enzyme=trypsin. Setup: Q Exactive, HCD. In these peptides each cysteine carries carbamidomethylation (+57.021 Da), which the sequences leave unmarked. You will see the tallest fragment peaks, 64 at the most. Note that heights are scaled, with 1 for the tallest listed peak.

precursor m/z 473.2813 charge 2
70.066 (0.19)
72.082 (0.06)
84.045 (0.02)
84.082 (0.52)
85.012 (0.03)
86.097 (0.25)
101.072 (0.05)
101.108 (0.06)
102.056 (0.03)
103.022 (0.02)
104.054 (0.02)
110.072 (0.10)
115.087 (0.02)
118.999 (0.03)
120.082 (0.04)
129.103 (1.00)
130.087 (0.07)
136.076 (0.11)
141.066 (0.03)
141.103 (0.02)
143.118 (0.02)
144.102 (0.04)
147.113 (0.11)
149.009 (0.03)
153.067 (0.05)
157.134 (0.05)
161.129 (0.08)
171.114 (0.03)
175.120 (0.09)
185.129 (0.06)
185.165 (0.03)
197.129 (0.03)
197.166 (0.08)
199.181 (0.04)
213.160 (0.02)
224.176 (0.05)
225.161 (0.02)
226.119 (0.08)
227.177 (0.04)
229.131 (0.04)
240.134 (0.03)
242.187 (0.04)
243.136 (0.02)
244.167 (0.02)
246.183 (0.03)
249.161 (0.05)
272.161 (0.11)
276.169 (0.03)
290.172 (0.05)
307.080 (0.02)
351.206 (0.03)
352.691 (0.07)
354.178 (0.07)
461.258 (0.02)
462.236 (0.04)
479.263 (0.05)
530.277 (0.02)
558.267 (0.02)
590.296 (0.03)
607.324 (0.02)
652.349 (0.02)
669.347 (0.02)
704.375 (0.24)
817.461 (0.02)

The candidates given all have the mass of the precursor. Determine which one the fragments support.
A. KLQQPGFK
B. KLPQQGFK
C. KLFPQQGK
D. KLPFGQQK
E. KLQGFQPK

KLPQQGFK, option B.

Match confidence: almost certain, 99%
Labelled peaks: {"70.066": "imm. P", "84.045": "imm. Q-NH3", "84.082": "imm. K-NH3", "86.097": "imm. L/I", "101.072": "imm. Q", "101.108": "a(1)", "120.082": "imm. F", "129.103": "y(1)-H2O", "130.087": "y(1)-NH3", "147.113": "y(1)", "224.176": "b(2)-H2O", "225.161": "b(2)-NH3", "240.134": "y(4)^2+", "242.187": "b(2)", "276.169": "y(2)-H2O", "351.206": "y(3)", "352.691": "y(6)^2+", "354.178": "int PQQ", "462.236": "y(4)-NH3", "479.263": "y(4)", "558.267": "int PQQGF", "590.296": "y(5)-NH3", "607.324": "y(5)", "704.375": "y(6)", "817.461": "y(7)"}